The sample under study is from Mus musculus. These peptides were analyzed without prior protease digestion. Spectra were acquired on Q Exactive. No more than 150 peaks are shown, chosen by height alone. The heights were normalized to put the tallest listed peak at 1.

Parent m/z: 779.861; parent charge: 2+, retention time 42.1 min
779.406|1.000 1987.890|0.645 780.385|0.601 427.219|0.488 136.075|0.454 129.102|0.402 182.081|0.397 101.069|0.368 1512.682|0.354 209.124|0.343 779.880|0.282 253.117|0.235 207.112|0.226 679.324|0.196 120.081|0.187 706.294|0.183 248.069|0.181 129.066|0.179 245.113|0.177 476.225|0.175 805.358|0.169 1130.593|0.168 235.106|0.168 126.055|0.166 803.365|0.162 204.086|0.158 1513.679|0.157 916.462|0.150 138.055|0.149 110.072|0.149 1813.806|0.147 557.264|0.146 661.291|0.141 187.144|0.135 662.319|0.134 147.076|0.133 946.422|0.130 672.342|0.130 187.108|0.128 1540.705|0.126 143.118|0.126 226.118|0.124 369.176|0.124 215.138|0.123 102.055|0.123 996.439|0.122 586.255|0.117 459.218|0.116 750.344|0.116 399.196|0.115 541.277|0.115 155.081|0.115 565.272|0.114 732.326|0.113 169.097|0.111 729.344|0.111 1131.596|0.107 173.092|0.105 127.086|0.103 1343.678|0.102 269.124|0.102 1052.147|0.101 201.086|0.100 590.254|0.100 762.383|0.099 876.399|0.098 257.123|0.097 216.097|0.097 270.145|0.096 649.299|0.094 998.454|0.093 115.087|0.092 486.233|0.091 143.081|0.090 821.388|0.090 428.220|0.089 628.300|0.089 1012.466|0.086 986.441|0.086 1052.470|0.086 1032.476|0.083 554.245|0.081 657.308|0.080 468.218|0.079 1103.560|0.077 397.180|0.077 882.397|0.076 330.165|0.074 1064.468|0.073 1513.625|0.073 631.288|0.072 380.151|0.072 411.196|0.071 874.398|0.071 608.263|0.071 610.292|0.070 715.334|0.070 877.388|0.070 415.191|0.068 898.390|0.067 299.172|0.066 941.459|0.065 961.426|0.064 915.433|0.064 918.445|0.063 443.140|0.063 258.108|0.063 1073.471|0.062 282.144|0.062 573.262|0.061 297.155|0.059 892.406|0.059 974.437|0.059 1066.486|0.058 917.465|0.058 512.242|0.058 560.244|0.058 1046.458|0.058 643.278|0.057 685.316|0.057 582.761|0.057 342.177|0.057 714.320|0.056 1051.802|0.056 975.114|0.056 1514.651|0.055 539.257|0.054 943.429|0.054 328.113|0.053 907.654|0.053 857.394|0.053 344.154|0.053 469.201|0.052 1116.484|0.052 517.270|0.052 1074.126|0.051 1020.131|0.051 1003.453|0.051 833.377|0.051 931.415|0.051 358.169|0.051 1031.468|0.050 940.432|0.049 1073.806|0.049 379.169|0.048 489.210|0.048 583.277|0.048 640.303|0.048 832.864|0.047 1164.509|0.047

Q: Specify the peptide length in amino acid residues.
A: 18 amino acid residues.

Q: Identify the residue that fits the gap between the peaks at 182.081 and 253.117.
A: Spacing 71.036 -> alanine (A), residue mass 71.037.

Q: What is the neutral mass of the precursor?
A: The neutral mass is 1557.707 Da, from (m/z − 1.00728) × 2.

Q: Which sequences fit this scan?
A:
1. GAQSAAAATGSYGAAAAY | 99%

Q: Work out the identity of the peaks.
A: y1 = 182.081, y2 = 253.117, y10 = 931.415, y12 = 1073.471, b2 = 129.066, b3 = 257.123, b4 = 344.154, b5 = 415.191, b6 = 486.233, b7 = 557.264, b8 = 628.300, b9 = 729.344, b14 = 1164.509, y2-H2O = 235.106, b5-H2O = 397.180, b6-H2O = 468.218, b6-NH3 = 469.201, b7-H2O = 539.257, b8-H2O = 610.292, a2 = 101.069, imm Y = 136.075

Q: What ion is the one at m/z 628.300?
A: The identity of the m/z 628.300 peak is b8: the first 8 residues (GAQSAAAA), charge 1+.